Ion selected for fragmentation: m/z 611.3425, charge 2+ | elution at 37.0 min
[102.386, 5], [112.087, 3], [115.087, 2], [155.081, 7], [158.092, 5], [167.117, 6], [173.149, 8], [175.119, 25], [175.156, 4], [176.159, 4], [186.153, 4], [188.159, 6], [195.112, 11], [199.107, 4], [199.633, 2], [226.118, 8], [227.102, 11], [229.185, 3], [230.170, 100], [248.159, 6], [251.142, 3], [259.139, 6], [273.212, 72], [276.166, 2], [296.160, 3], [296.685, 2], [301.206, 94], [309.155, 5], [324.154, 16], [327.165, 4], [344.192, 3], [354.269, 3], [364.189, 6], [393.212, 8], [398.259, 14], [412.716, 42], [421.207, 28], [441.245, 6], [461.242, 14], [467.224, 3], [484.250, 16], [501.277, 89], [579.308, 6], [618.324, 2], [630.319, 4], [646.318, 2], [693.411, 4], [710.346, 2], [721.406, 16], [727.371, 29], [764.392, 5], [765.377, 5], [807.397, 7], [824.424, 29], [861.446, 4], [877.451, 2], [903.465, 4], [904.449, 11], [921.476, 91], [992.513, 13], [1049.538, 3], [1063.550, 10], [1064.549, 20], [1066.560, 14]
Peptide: (tmt)-APPPEPGATR
Conf.: confident
Error: -1.0 ppm | Matched intensity: 83% | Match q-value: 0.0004 | Protein's organism: Mus musculus
Annotation: 175.119 y1 | 276.166 y2 | 501.277 y5 | 251.142 y5++ | 630.319 y6 | 727.371 y7 | 364.189 y7++ | 824.424 y8 | 412.716 y8++ | 921.476 y9 | 461.242 y9++ | 301.206 b1 | 398.259 b2 | 721.406 b5 | 158.092 y1-NH3 | 259.139 y2-NH3 | 484.250 y5-NH3 | 710.346 y7-NH3 | 807.397 y8-NH3 | 903.465 y9-H2O | 904.449 y9-NH3 | 273.212 a1 | 693.411 a5 | 155.081 internal PG | 167.117 internal PP-CO | 195.112 internal PP | 199.107 internal PE-CO | 226.118 internal PGA | 227.102 internal PE | 324.154 internal PPE | 327.165 internal PGAT | 421.207 internal PPPE | 112.087 Imm-R-NH3 | 230.170 tag ion

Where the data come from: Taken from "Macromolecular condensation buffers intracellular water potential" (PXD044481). Species of origin: Mus musculus. The sample: material: primary lung fibroblasts; tmt channels: control, hypoosmotic, hyperosmotic, low temperature, high temperature (duplicates) mixed in one run. Digestion: trypsin. Measured on Q Exactive (HCD).